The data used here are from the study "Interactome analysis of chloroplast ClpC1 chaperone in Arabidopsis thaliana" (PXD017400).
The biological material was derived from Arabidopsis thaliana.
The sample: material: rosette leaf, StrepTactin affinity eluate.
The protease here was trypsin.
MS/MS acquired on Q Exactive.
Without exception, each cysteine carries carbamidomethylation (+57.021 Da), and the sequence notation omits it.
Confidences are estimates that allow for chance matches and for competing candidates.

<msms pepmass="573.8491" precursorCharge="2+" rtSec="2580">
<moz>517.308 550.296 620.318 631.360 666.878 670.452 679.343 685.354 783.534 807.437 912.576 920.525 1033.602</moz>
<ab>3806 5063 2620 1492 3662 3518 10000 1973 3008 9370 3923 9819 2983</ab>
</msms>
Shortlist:
1) ILLKEVFER | high
PTMs: none
Elemental formula: C54H91N13O14
Bonds covered: 5 of 8
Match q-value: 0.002
Order taken from the database: V6-R9
Explained peaks: y_5 = 679.343; y_7 = 920.525; y_6 = 807.437; y_4 = 550.296; y_8²⁺ = 517.308; y_8 = 1033.602